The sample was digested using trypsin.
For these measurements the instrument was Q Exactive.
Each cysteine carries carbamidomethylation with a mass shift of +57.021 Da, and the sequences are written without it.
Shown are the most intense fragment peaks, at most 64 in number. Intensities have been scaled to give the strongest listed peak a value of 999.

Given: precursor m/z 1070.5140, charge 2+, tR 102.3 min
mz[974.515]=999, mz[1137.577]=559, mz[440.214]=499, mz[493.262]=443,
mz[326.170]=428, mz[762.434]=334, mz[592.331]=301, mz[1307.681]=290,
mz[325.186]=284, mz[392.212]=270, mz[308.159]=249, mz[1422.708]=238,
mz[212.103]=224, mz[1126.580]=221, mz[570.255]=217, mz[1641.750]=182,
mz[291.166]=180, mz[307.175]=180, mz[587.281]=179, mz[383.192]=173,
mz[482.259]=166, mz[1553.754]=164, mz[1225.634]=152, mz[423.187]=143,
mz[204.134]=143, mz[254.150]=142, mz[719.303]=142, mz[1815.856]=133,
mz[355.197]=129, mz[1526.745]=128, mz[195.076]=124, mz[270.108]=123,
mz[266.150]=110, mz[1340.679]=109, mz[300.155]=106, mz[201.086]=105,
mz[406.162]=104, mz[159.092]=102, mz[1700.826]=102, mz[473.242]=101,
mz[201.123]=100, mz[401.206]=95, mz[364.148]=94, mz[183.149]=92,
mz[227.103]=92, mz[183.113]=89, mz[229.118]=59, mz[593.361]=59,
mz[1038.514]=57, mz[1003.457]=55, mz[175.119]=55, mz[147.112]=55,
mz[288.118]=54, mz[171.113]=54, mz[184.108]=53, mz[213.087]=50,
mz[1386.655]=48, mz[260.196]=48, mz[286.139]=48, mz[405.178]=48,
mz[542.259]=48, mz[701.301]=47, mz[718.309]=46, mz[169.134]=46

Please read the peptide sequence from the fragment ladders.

Precursor m/z 1070.5140, charge 2+, neutral mass 2139.013 Da.

Start at 19.018 (water plus a proton) and follow the y series from the C-terminus:
y1 147.112: +128.094 = K
y2 204.134: +57.022 = G
y3 291.166: +87.032 = S
y4 392.212: +101.046 = T
y5 493.262: +101.050 = T
y6 592.331: +99.069 = V
y8 762.434: +170.103 = a gap consistent with A + V, or G + L/I
y10 974.515: +212.081 = a gap consistent with D + P
y11 1137.577: +163.062 = Y
y13 1307.681: +170.104 = a gap consistent with A + V, or G + L/I
y14 1422.708: +115.027 = D
y15 1553.754: +131.046 = M
y16 1700.826: +147.072 = F
y17 1815.856: +115.030 = D
Step from the last y ion to MH+: 324.16 = a gap (residues unknown)

Start at 1.007 (a proton) and follow the b series from the N-terminus:
b2 212.103: +211.096 = a gap consistent with N + P
b3 325.186: +113.083 = L/I
b4 440.214: +115.028 = D
b5 587.281: +147.067 = F
b(n) 1003.457: +416.176 = a gap (residues unknown)

Partial sequence: {211.096}LDFMD{170.104}Y{212.081}{170.103}VTTSGK. Mass does not tell L from I, so L stands for either.

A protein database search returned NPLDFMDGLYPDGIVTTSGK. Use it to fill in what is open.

The gap of 211.096 is NP, calculated 211.096.
The gap of 170.104 is GL, calculated 170.106.
The gap of 212.081 is PD, calculated 212.080.
The gap of 170.103 is GI, calculated 170.106.
Whole peptide: calculated 2139.019 Da, measured 2139.013.

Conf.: 99%
Annotation: y(1) (147.112); int GL (171.113); int VT-H2O (183.113); a(2) (184.108); b(2)-NH3 (195.076); int VT (201.123); y(2) (204.134); b(2) (212.103); int PD (213.087); int LD (229.118); int PDG (270.108); int DGL (286.139); y(3) (291.166); b(3)-H2O (307.175); b(3)-NH3 (308.159); b(3) (325.186); int PLD (326.170); int PDGI (383.192); y(4) (392.212); b(4)-NH3 (423.187); b(4) (440.214); int PLDF (473.242); int PDGIV (482.259); y(5) (493.262); b(5)-NH3 (570.255); b(5) (587.281); y(6) (592.331); b(6)-NH3 (701.301); int PLDFMD (719.303); y(8) (762.434); y(10) (974.515); b(9) (1003.457); y(11) (1137.577); y(13) (1307.681); y(14) (1422.708); y(15) (1553.754); y(16) (1700.826); y(17) (1815.856)